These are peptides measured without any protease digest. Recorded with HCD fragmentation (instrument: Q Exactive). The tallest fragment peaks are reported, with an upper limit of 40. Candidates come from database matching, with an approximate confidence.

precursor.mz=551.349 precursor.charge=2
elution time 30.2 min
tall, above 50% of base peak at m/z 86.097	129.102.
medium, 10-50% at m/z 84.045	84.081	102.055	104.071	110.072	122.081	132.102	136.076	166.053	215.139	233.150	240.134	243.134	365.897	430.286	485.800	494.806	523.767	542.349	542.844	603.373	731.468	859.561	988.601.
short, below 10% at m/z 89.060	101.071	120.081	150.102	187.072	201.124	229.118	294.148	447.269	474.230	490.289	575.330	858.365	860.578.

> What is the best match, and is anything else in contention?
IEKKLKETL
Match confidence: firm, 99%

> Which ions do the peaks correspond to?
132.102 -> y1, 233.150 -> y2, 490.289 -> y4, 603.373 -> y5, 731.468 -> y6, 859.561 -> y7, 430.286 -> y7++, 988.601 -> y8, 494.806 -> y8++, 243.134 -> b2, 485.800 -> b8++, 215.139 -> a2, 542.349 -> prec-H2O++, 84.045 -> imm(E-H2O), 84.081 -> imm(K-NH3), 86.097 -> imm(L/I), 102.055 -> imm(E)